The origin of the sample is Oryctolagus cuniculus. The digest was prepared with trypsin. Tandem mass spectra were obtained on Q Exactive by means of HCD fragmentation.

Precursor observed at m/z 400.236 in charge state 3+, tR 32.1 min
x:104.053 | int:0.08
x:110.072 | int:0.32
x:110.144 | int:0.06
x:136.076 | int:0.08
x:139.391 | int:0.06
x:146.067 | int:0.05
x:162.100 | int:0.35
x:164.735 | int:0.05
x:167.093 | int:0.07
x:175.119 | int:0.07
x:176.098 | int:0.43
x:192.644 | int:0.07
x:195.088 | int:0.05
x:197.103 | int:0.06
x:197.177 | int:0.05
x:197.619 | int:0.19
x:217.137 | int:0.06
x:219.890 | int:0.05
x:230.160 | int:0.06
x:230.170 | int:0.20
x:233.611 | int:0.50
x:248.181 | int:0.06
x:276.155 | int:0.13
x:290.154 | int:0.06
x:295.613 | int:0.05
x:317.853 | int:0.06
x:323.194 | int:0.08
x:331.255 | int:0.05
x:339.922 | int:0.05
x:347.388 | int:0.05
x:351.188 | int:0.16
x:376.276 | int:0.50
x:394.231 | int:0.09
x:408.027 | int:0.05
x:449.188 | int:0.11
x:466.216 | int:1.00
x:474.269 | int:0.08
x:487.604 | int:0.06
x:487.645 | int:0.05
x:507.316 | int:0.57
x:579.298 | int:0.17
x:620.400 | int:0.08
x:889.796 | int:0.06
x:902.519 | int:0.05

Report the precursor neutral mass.
1197.686 Da, from (m/z − 1.00728) × 3.

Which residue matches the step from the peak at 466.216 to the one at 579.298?
A residue mass of 113.084, that of leucine or isoleucine (L/I), matches the observed gap of 113.082.

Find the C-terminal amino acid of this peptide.
Lysine (K)

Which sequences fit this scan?
RGHDLIMK(tmt)
Reliability: 0.99
Close rivals: none in contention

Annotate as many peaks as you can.
mz,ion
104.053,M immonium
110.072,H immonium
167.093,b3-H2O²⁺
176.098,b3²⁺
195.088,GH internal
197.103,b2-NH3
230.170,whole tag
233.611,b4²⁺
290.154,b5²⁺
323.194,a3
351.188,b3
376.276,y1
394.231,parent-H2O³⁺
449.188,b4-NH3
466.216,b4
507.316,y2
579.298,b5
620.400,y3